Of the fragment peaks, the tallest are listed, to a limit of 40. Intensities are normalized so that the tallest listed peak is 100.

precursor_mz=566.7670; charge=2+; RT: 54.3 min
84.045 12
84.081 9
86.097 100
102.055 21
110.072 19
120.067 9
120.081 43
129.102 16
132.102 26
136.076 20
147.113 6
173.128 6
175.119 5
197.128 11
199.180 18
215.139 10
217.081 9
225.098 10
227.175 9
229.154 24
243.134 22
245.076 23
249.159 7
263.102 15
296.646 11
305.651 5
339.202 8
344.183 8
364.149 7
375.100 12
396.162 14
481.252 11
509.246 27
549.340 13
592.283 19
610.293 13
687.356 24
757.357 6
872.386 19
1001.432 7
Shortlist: {"HSGNITFDEI": "99%"}
Chemical formula: C49H73N13O18; Precursor error: -0.2 ppm; Intensity explained: 70%; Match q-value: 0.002; Protein's organism: Homo sapiens; Precursor neutral mass: 1131.519 Da; Specificity: one end was not made by the enzyme
Fragment matches: E-H2O immonium at 84.045, L/I immonium at 86.097, E immonium at 102.055, H immonium at 110.072, F immonium at 120.081, y1 at 132.102, int(IT-H2O) at 197.128, int(IT) at 215.139, int(DE-CO) at 217.081, b2 at 225.098, y2-H2O at 243.134, int(DE) at 245.076, int(FD) at 263.102, b6-H2O^2 at 296.646, b6^2 at 305.651, int(TFD) at 364.149, b4 at 396.162, a5 at 481.252, b5 at 509.246, b6-H2O at 592.283, b6 at 610.293, b7 at 757.357, b8 at 872.386, b9 at 1001.432

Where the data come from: Taxonomy: Homo sapiens. Punch biopsies homogenised in liquid nitrogen, SDC lysis with TCEP/chloroacetamide, trypsin digestion, SDB-RPS StageTip cleanup; nano-LC on C18 column (55 min gradient), Q Exactive Plus DDA with HCD, label-free MaxQuant quantification. The sample was digested using trypsin. Precursor fragmentation: HCD.